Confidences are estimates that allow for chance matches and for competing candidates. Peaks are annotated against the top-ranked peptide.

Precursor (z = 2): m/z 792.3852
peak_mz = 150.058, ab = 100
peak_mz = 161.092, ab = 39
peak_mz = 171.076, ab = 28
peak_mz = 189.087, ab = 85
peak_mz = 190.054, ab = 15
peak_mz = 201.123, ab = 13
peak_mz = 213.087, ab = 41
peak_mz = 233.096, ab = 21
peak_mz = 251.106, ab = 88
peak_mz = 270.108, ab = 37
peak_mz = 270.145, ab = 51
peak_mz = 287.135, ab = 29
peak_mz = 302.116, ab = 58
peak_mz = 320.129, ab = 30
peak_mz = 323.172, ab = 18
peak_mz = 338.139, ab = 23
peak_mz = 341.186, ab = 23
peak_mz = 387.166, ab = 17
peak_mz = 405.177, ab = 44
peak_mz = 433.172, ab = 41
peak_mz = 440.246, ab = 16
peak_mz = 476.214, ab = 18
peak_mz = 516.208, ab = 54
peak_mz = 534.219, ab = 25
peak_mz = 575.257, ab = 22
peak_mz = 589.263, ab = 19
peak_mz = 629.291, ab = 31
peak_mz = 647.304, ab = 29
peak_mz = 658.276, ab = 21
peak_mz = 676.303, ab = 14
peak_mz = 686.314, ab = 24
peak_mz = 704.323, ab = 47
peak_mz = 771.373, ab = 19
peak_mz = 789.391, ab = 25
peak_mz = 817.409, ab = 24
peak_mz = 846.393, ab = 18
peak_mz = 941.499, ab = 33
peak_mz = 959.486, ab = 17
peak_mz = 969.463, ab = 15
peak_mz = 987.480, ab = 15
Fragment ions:
150.058 → y1
251.106 → y2
338.139 → y3
575.257 → b6
676.303 → b7
789.391 → b8
846.393 → b9
959.486 → b10
233.096 → y2-H2O
320.129 → y3-H2O
658.276 → b7-H2O
771.373 → b8-H2O
270.108 → int. PDG
433.172 → int. PDGY
534.219 → int. PDGYT
647.304 → int. PDGYTI
Top candidate: AAPDGYTIGISTVSTM - almost certain, 99%
PTMs: none
Molecular formula: C68H110N16O25S
Calculated mass: 1582.7549 Da
Mass error: +0.6 ppm
Share of listed intensity explained: 41%
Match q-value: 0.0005
From protein: Extra-cytoplasmic Solute Receptor protein (bug, Q1LR19)
Location: 84-99
Precursor neutral mass: 1582.756 Da
Termini: one end was not made by the enzyme

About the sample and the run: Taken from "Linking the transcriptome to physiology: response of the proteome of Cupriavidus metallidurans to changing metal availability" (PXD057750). The material is from Cupriavidus metallidurans CH34. Conditions of this sample: medium: Tris-buffered mineral salt medium with sodium gluconate. enzyme=trypsin. The fragmentation method was HCD, and the measurements were made on Orbitrap Exploris 480.